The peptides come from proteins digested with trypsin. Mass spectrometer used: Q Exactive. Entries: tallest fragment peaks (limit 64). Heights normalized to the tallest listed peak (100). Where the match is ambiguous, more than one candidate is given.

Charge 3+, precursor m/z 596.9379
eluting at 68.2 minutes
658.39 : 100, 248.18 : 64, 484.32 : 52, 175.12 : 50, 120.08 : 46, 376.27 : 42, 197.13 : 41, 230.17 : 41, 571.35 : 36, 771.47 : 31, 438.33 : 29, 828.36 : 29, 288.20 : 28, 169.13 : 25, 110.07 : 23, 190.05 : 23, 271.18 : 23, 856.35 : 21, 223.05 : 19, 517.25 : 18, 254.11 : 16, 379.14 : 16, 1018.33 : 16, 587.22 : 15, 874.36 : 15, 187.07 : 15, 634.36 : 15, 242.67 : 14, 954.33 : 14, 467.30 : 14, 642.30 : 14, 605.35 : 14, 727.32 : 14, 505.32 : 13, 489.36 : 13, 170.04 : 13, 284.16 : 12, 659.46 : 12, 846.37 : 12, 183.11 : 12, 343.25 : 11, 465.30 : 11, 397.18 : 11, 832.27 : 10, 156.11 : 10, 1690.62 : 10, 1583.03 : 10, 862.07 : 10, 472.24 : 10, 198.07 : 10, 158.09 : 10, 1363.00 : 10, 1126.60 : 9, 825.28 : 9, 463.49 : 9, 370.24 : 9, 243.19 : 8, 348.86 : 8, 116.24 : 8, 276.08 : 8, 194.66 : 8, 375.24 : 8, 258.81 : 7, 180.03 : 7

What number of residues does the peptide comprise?
Residues: 15.

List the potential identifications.
[+42.0106]-M[+15.9949]DRS[+79.9663]GFGEISSPVIR - 0.99

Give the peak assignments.
y6 at 658.39, y4 at 484.32, y1 at 175.12, imm. F at 120.08, y5 at 571.35, y7 at 771.47, y2 at 288.20, b1 at 190.05, y2-17 at 271.18, b8 at 1018.33, b5-98 at 587.22, y4^2+ at 242.67, b8-64 at 954.33, y4-17 at 467.30, int(SPV) at 284.16, b3-64 at 397.18, b6 at 832.27, y1-17 at 158.09, y3-17 at 370.24

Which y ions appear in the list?
y1, y2, y4, y5, y6 and y7.